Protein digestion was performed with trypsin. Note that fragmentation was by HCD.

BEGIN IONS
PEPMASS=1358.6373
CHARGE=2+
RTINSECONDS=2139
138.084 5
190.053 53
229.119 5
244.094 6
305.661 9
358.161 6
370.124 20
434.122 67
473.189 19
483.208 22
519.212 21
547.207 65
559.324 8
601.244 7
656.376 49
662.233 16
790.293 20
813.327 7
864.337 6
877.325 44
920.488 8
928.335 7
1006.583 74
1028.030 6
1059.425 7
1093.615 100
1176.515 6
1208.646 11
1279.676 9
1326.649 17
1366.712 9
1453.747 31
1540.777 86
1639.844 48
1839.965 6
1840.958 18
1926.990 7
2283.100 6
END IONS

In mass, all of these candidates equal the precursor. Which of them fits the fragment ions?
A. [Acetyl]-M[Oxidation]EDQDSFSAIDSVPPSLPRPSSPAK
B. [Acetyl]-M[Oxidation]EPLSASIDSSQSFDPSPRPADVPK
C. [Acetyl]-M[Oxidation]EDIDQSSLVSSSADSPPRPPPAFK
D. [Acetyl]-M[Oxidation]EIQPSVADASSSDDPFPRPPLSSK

Selected: C, [Acetyl]-M[Oxidation]EDIDQSSLVSSSADSPPRPPPAFK.

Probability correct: 99%
Ion assignments: 190.05 = b1; 229.12 = internal DI; 244.09 = internal DQ; 358.16 = internal EDI; 370.12 = b3-CH4SO; 434.12 = b3; 473.19 = internal EDID; 483.21 = b4-CH4SO; 519.21 = a4; 547.21 = b4; 559.32 = y5; 656.38 = y6; 662.23 = b5; 790.29 = b6; 813.33 = b7-CH4SO; 877.33 = b7; 920.49 = y18²⁺; 1006.58 = y9; 1028.03 = y20²⁺; 1059.43 = b9-H2O; 1093.62 = y10; 1176.52 = b10; 1208.65 = y11; 1279.68 = y12; 1326.65 = precursor-CH4SO²⁺; 1366.71 = y13; 1453.75 = y14; 1540.78 = y15; 1639.84 = y16; 1839.97 = y18; 1926.99 = y19